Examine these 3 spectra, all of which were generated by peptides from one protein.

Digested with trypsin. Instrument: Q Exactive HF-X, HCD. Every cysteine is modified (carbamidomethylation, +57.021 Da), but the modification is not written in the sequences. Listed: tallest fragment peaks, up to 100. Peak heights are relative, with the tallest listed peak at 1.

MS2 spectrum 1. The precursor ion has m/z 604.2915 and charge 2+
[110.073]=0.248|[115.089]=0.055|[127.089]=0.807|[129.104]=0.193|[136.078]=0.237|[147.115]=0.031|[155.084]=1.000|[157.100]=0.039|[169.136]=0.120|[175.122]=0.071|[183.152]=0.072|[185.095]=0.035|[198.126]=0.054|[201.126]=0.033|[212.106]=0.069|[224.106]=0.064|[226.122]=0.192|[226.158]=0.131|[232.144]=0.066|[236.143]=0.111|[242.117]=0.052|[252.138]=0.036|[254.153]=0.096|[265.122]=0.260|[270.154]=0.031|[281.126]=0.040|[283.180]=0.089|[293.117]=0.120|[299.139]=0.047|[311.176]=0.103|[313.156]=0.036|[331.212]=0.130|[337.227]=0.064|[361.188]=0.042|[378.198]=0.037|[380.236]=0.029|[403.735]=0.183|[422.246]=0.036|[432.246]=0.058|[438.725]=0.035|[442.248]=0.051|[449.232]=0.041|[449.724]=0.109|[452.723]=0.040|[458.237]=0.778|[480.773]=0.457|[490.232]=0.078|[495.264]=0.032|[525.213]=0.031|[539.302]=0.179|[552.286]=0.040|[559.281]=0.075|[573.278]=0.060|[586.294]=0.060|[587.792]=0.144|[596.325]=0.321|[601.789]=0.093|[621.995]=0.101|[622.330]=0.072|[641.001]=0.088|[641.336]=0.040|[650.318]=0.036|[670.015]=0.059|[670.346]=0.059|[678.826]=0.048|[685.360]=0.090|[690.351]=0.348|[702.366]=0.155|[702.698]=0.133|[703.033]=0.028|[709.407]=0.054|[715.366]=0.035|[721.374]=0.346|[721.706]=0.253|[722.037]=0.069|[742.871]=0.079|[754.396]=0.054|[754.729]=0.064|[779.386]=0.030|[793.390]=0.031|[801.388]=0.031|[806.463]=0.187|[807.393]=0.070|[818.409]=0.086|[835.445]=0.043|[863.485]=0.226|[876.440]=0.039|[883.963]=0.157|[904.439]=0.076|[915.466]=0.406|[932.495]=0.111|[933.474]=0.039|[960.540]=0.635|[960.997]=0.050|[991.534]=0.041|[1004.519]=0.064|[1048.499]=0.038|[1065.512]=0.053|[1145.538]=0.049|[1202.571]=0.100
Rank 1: YEPQSIEEGR [0.99]
Annotation: 136.078 immonium Y; 175.122 y1; 232.144 y2; 265.122 a2; 293.117 b2; 313.156 internal PQS; 361.188 y3; 449.232 y8-H2O 2+; 449.724 y8-NH3 2+; 458.237 y8 2+; 490.232 y4; 586.294 y5-NH3; 690.351 y6; 801.388 y7-NH3; 818.409 y7; 915.466 y8

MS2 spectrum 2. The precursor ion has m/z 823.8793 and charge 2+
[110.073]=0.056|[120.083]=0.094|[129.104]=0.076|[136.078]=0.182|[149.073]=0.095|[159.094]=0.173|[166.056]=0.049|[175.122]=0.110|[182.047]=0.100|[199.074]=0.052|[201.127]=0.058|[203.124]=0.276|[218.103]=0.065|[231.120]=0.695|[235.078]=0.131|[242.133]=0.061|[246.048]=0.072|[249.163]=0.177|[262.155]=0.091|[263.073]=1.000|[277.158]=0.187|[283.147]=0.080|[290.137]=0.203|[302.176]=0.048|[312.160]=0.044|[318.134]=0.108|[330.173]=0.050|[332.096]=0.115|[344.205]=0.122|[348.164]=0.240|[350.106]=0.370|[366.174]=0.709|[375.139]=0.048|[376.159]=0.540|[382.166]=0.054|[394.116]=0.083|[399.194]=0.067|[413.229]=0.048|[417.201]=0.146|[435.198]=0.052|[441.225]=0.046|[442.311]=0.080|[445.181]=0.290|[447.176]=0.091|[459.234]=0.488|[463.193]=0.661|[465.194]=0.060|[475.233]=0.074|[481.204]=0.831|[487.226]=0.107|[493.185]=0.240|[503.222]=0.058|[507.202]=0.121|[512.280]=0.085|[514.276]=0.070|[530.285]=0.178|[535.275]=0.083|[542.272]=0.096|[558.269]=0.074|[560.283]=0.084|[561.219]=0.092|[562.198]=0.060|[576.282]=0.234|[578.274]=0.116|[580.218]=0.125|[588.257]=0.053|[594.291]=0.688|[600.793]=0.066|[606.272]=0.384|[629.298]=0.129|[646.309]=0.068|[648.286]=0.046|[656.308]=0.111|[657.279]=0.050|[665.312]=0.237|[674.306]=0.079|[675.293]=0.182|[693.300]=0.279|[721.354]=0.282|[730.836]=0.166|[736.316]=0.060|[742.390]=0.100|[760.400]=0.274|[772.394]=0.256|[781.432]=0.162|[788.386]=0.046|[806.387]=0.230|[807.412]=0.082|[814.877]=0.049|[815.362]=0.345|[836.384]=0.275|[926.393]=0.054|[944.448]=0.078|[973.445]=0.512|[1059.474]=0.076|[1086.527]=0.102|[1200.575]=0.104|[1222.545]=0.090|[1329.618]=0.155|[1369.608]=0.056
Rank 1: WMENIHDWCISR [0.99]
Annotation: 110.073 immonium H; 159.094 immonium W; 175.122 y1; 262.155 y2; 290.137 a2; 318.134 b2; 375.139 internal MEN; 447.176 b3; 487.226 y7 2+; 535.275 y4; 561.219 b4; 600.793 y9 2+; 646.309 a5; 656.308 y10-H2O 2+; 657.279 b5-NH3; 665.312 y10 2+; 674.306 b5; 693.300 b10 2+; 721.354 y5; 730.836 y11 2+; 814.877 parent-H2O 2+; 815.362 parent-NH3 2+; 836.384 y6; 926.393 b7; 973.445 y7; 1086.527 y8; 1200.575 y9; 1329.618 y10

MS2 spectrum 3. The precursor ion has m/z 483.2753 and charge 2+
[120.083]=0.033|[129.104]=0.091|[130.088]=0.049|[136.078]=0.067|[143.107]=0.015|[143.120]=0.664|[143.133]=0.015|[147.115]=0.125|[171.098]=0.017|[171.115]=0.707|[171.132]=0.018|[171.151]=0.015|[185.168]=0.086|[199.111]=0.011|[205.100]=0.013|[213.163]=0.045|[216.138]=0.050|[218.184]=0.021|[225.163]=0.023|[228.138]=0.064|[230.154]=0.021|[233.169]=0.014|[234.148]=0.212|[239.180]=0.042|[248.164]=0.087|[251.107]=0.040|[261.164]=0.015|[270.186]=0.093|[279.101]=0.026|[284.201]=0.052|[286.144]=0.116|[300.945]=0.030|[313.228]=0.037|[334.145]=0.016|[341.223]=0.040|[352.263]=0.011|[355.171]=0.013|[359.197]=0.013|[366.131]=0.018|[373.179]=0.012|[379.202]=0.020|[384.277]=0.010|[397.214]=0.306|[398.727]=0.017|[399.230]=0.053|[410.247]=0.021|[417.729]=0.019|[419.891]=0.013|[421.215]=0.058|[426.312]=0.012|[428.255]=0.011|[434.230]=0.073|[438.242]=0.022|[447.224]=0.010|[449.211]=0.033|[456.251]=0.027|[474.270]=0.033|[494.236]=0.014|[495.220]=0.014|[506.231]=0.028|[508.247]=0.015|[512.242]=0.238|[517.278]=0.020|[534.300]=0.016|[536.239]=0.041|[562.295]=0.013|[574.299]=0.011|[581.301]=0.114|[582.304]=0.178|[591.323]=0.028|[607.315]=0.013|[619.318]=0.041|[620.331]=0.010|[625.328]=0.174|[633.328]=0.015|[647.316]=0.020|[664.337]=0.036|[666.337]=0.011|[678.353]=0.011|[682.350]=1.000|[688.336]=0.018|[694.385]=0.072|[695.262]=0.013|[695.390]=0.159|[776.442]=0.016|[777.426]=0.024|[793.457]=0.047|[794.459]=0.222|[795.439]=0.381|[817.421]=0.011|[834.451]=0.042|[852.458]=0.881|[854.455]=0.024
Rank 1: LGLGLDYSK [0.99]
Annotation: 129.104 y1-H2O; 130.088 y1-NH3; 136.078 immonium Y; 143.120 a2; 147.115 y1; 171.115 b2; 216.138 y2-H2O; 228.138 internal GLG; 234.148 y2; 251.107 internal YS; 279.101 internal DY; 284.201 b3; 286.144 internal GLD; 313.228 a4; 341.223 b4; 379.202 y3-H2O; 397.214 y3; 399.230 internal LGLD; 417.729 y8-H2O 2+; 449.211 internal GLDY; 474.270 parent-H2O 2+; 494.236 y4-H2O; 495.220 y4-NH3; 512.242 y4; 607.315 y5-H2O; 625.328 y5; 664.337 y6-H2O; 682.350 y6; 777.426 y7-H2O; 795.439 y7; 834.451 y8-H2O; 852.458 y8
Probably mixed in: AVVLFGETK/2 at m/z 482.29, with 248.164 y2; 270.186 b3; 434.230 y4; 581.301 y5; 694.385 y6; 793.457 y7

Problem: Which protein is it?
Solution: Valine--tRNA ligase (valS, A0A291C1F8, Brochothrix thermosphacta).

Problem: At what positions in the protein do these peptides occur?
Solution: YEPQSIEEGR (12-21), LGLGLDYSK (138-146), WMENIHDWCISR (399-410).

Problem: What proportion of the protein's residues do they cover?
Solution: Sequence coverage is 4% (31 of 879 residues).